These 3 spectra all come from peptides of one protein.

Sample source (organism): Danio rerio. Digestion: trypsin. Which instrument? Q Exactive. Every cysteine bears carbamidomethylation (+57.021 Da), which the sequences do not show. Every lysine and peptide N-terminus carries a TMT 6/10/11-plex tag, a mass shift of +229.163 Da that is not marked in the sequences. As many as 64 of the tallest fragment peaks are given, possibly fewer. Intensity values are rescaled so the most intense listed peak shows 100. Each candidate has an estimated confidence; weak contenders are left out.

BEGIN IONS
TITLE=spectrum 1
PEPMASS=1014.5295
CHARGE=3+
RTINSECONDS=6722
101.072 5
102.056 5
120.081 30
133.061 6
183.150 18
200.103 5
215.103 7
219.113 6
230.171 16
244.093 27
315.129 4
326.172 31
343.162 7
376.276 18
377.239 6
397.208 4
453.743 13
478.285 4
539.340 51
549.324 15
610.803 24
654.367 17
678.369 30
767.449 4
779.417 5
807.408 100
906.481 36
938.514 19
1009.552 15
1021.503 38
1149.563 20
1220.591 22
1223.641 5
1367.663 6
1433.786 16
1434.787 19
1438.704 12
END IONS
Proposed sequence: FTAEEVDQAFAVAPIDVAGNIDYK
Confidence: very strong
Identified fragments: imm Q (101.07); imm E (102.06); imm F (120.08); internal QA (200.10); internal VD (215.10); internal AF (219.11); whole tag (230.17); internal DQ (244.09); internal DQA (315.13); internal PID (326.17); internal VDQ (343.16); y(1) (376.28); b(1) (377.24); internal APID (397.21); b(2) (478.29); y(2) (539.34); b(3) (549.32); y(3) (654.37); b(4) (678.37); y(4) (767.45); a(5) (779.42); b(5) (807.41); b(6) (906.48); y(6) (938.51); y(7) (1009.55); b(7) (1021.50); b(8) (1149.56); b(9) (1220.59); y(9) (1223.64); b(10) (1367.66); y(11) (1433.79); y(11) 13C (1434.79); b(11) (1438.70)

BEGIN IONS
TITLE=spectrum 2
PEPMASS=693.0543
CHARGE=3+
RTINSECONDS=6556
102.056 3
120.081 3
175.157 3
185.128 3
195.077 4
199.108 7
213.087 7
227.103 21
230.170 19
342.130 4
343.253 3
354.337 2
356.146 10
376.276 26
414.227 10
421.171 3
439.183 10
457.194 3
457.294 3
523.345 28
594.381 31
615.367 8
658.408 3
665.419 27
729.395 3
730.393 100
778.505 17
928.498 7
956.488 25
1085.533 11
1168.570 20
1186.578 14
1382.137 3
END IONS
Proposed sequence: LNGTDPEETILAAFK
Confidence: very strong
Identified fragments: imm E (102.06); imm F (120.08); internal LA (185.13); internal PE-28 (199.11); internal DP (213.09); internal PE (227.10); whole tag (230.17); internal DPE (342.13); b(1) (343.25); internal PEE (356.15); y(1) (376.28); internal PEET (457.19); b(2) (457.29); y(2) (523.35); y(3) (594.38); b(4) (615.37); y(4) (665.42); b(5) (730.39); y(5) (778.51); a(7) (928.50); b(7) (956.49); b(8) (1085.53); b(9)-18 (1168.57); b(9) (1186.58)

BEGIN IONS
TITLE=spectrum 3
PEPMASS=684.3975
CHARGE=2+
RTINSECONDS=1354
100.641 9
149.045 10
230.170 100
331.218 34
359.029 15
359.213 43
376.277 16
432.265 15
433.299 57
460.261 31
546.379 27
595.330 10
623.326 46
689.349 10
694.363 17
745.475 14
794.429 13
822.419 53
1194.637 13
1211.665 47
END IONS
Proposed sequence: ETYAQLGK
Confidence: very strong
Identified fragments: whole tag (230.17); a(1) (331.22); b(1) (359.21); y(1) (376.28); a(2) (432.27); y(2) (433.30); b(2) (460.26); y(3) (546.38); a(3) (595.33); b(3) (623.33); b(4) (694.36); y(5) (745.48); a(5) (794.43); b(5) (822.42)

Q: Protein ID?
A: Myosin light chain 2 Mlc2a (myl7, Q801M3).

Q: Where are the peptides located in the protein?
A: ETYAQLGK (55-62), LNGTDPEETILAAFK (94-108), FTAEEVDQAFAVAPIDVAGNIDYK (134-157).

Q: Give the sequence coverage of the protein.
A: 47 out of 172 residues (27%).